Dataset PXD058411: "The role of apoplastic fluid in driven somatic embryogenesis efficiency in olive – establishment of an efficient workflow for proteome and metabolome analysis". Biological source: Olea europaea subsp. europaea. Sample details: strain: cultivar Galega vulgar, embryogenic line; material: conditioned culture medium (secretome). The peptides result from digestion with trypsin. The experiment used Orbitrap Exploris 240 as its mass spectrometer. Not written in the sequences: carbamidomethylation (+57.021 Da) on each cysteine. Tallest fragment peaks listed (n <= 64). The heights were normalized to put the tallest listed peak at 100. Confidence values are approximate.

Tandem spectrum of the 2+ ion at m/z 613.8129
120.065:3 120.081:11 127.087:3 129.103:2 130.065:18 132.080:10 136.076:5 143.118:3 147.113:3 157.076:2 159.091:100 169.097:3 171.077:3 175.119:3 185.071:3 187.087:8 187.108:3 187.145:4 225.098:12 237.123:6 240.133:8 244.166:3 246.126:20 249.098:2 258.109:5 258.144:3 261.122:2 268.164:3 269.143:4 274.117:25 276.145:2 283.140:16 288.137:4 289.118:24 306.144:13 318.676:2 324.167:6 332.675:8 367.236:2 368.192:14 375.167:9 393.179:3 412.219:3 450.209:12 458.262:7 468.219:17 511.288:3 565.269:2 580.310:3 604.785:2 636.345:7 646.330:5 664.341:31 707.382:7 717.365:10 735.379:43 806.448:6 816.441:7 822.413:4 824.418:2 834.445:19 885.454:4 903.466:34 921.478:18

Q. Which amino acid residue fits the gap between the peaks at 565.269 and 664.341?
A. The two peaks differ by 99.072; this matches valine (V), residue mass 99.068.

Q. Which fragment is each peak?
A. 120.065 [y(1)], 306.144 [y(2)], 393.179 [y(3)], 225.098 [b(2)], 324.167 [b(3)], 468.219 [b(5)], 565.269 [b(6)], 283.140 [b(6)^2], 664.341 [b(7)], 332.675 [b(7)^2], 735.379 [b(8)], 368.192 [b(8)^2], 834.445 [b(9)], 921.478 [b(10)], 288.137 [y(2)-H2O], 375.167 [y(3)-H2O], 885.454 [y(9)-H2O], 450.209 [b(5)-H2O], 646.330 [b(7)-H2O], 717.365 [b(8)-H2O], 816.441 [b(9)-H2O], 636.345 [a(7)], 707.382 [a(8)], 806.448 [a(9)], 169.097 [int(SV-H2O)], 187.108 [int(SV)], 240.133 [int(AVS-H2O)], 258.144 [int(AVS)], 268.164 [int(PVA)], 274.117 [int(SW)], 367.236 [int(PVAV)], 159.091 [immonium W]

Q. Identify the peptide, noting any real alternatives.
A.
  HSVGSPVAVSWT, probability 0.99

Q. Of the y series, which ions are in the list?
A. y1, y2 and y3.

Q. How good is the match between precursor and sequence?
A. The calculated m/z equals 613.8118; accordingly, the error equals +1.7 ppm.

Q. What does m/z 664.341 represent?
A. Ion: b(7). m/z: 664.341. Corresponds to the first 7 residues (HSVGSPV), charge 1+.